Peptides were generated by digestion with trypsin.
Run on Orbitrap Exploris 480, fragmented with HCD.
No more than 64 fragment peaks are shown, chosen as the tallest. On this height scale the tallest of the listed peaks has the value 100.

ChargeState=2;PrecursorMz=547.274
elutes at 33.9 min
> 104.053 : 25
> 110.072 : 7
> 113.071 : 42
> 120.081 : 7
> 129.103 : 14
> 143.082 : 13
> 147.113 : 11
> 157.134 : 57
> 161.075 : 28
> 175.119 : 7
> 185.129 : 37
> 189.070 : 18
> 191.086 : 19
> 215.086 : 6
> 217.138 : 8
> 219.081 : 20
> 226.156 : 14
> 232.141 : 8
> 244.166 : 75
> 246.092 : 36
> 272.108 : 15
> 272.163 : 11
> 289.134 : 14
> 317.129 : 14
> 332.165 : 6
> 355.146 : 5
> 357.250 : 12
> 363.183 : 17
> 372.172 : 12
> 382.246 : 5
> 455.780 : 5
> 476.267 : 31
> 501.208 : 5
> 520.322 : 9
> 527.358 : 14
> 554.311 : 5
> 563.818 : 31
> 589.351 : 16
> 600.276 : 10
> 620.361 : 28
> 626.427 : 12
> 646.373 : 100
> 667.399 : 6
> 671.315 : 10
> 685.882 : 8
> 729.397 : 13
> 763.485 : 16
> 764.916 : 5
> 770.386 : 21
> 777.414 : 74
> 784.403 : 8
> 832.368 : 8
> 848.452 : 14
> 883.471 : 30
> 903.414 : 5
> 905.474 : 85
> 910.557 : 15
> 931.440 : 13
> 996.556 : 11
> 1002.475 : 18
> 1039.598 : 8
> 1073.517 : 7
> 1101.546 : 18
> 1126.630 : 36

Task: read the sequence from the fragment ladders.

The precursor ion at m/z 547.274 carries charge 2+, so its neutral mass is 1092.533 Da.

y series read C-terminus first; origin at water plus a proton (19.018):
y1 175.119: +156.101 = R
y2 232.141: +57.022 = G
y3 363.183: +131.042 = M
y4 476.267: +113.084 = L/I
y5 589.351: +113.084 = L/I
y6 646.373: +57.022 = G
y7 777.414: +131.041 = M
y8 848.452: +71.038 = A
y9 905.474: +57.022 = G
Subtracting the last y ion from MH+: 188.07 = a gap consistent with G + M, or S + T

b-ion ladder, read starting at the N-terminus, from a single proton (1.007):
b2 189.070: +188.063 = a gap consistent with G + M, or S + T
b3 246.092: +57.022 = G
b4 317.129: +71.037 = A

These singly charged ions give only part of the sequence: [gap 188.063]GAMGLLMGR. Read L as L or I.

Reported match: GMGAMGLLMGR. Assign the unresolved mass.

188.063 Da is GM, whose residues add up to 188.062.
The peptide's calculated mass is 1092.524 Da.

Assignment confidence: very high
Annotated peaks: immonium M (104.053), a2 (161.075), y1 (175.119), b2 (189.070), y2 (232.141), b3 (246.092), a4 (289.134), b4 (317.129), y3 (363.183), y4 (476.267), y5 (589.351), y6 (646.373), y7 (777.414), y8 (848.452), y9 (905.474)
Probable second peptide in the scan: LASMISEFHVAVLPK, 3+, precursor 547.98. Ions: y1 (147.113), b2 (185.129), y2 (244.166), b3 (272.163), y3 (357.250), y5 (527.358), y6 (626.427), y7 (763.485), y8 (910.557), y9 (1039.598), y10 (1126.630)